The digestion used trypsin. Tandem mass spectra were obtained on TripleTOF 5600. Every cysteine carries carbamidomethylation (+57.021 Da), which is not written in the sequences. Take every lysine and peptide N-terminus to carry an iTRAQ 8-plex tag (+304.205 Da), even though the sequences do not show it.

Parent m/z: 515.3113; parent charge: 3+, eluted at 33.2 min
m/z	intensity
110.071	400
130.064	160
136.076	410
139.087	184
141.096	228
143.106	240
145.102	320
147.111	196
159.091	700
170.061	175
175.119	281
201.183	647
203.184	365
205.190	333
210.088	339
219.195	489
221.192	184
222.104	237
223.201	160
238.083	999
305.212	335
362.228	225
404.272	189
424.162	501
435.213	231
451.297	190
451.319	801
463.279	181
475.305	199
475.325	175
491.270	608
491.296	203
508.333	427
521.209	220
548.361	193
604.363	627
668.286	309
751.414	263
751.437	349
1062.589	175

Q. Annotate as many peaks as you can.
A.
mz,ion
451.319,y(1) +K
508.333,y(2) +G
362.228,b(1) +G
491.270,b(2) +E
604.363,b(3) +L
751.437,b(4) +F
463.279,a(2)
159.091,imm W
305.212,tag ion

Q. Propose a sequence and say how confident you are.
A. GELFVWGK (highly likely)

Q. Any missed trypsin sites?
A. None present.

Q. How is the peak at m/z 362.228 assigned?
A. What appears at m/z 362.228 is b(1), namely the first residue (G), charge 1+.

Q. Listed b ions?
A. b1, b2, b3 and b4.

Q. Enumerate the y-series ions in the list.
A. y1 and y2.